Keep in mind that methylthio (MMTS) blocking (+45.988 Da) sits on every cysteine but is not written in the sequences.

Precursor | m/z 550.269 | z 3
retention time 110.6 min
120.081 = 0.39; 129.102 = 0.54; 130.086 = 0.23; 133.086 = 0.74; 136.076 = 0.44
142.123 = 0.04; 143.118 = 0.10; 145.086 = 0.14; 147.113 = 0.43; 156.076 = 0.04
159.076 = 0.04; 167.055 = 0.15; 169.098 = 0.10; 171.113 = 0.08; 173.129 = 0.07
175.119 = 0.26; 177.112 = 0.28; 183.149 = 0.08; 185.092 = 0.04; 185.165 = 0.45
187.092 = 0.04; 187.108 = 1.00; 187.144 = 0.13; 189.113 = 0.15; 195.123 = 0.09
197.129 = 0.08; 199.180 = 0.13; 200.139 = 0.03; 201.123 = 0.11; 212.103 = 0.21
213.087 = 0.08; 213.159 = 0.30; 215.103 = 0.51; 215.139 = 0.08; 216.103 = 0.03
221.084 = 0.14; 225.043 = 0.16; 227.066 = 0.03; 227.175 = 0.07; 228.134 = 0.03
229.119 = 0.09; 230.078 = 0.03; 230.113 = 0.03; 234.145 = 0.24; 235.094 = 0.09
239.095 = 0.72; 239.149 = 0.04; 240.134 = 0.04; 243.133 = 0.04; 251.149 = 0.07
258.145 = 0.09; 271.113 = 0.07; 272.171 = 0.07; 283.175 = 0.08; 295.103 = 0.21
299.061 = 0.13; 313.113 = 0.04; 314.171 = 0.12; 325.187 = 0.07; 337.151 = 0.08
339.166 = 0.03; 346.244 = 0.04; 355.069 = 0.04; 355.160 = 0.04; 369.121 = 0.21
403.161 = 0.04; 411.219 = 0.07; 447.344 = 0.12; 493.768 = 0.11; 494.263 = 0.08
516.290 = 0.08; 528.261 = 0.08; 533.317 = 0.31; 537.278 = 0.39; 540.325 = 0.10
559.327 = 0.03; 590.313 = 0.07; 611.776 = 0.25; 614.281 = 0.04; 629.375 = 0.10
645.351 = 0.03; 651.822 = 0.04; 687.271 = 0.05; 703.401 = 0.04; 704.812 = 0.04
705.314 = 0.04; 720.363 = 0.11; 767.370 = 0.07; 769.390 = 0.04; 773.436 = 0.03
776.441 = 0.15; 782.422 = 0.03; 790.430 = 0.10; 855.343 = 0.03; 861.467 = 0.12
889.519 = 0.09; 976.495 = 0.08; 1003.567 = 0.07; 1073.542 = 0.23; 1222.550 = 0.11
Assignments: 129.102 [y1-H2O], 130.086 [y1-NH3], 147.113 [y1], 187.108 [a2], 215.103 [b2], 314.171 [b3], 346.244 [y3], 537.278 [y10 2+], 590.313 [y5], 611.776 [y11 2+], 703.401 [y6], 790.430 [y7], 861.467 [y8], 976.495 [y9], 1073.542 [y10], 1222.550 [y11]
Suggested sequence: DVVICPDASLEDAKK
Chance of being right: 0.99
Formula: C69H117N17O25S2; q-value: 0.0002; Protein match: Parkinson disease protein 7 (PARK7, Q99497); Position in protein: 49-63; Species: Homo sapiens

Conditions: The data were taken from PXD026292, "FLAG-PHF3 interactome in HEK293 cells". The sample was prepared from Homo sapiens. The sample: strain: HEK293T; material: cells (anti-FLAG immunoprecipitate); treatment: empty vector control; time: 48 h after transfection; extract: glycine eluate, trypsin digest. The digest was prepared with trypsin. Spectra were recorded on Q Exactive using HCD fragmentation.